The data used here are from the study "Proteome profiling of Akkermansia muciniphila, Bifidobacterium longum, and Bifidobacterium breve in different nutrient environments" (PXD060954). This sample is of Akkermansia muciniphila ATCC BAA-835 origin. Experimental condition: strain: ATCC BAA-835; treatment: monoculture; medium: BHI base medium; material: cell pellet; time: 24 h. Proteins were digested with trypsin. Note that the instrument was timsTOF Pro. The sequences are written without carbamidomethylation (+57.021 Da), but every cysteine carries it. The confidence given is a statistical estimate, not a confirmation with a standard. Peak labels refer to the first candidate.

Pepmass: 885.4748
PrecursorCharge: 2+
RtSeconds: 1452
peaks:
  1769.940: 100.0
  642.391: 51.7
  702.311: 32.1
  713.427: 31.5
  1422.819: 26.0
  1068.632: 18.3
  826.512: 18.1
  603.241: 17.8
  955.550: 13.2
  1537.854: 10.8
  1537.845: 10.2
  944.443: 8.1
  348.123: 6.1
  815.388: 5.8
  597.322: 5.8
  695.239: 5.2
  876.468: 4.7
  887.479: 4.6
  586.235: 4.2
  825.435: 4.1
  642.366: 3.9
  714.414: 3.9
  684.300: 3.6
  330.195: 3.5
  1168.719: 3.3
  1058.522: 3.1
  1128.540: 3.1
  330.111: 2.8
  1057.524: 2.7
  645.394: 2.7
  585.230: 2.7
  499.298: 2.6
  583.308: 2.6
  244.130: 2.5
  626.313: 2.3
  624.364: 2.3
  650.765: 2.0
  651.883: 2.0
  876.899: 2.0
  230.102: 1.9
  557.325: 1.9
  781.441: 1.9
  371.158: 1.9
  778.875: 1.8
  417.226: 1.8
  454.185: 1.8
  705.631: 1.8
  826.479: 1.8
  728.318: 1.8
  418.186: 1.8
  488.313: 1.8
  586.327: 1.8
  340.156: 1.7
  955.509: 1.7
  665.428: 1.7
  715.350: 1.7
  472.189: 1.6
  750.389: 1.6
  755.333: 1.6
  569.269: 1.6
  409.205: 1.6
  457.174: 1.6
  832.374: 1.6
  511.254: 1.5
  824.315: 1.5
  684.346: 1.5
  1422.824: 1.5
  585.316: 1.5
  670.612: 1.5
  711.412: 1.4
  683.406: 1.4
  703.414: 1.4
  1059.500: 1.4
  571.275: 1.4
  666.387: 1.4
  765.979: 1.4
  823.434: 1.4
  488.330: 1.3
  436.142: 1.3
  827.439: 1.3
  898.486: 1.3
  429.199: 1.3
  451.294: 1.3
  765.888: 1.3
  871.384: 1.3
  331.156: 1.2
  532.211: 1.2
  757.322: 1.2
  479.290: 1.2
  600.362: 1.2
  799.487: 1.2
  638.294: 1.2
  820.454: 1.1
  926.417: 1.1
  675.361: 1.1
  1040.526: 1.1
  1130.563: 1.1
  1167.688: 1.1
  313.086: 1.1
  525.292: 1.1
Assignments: 488.31 = y4; 642.39 = y6 +PG; 713.43 = y7 +A; 826.51 = y8 +L; 955.55 = y9 +E; 1068.63 = y10 +L; 1167.69 = y11 +V; 1422.82 = y14 +PSA; 1537.85 = y15 +D; 348.12 = b3 +MTD; 532.21 = b5 +PS; 603.24 = b6 +A; 702.31 = b7 +V; 815.39 = b8 +L; 944.44 = b9 +E; 1057.52 = b10 +L; 1128.54 = b11 +A; 703.41 = y14-NH3(2+); 330.11 = b3-H2O; 585.23 = b6-H2O; 684.30 = b7-H2O; 926.42 = b9-H2O; 876.47 = p-H2O(2+); 1769.94 = p; 597.32 = int. PSAVLE; 1058.52 = b10 13C
First choice: MTDPSAVLELAPGSILR (prob. 0.99)
Modified residues: none
Calculated monoisotopic mass: 1768.9393 Da
Precursor error: -2.4 ppm
Matched intensity: 67%
Bond coverage: 10 of 16
Protein: Tyrosine--tRNA ligase (Amuc_0140, B2ULU0)
Residues: 367-383
Measured neutral mass: 1768.935 Da
Stretches of unproven order: M1-T2, P4-S5, P12-G13, S14-R17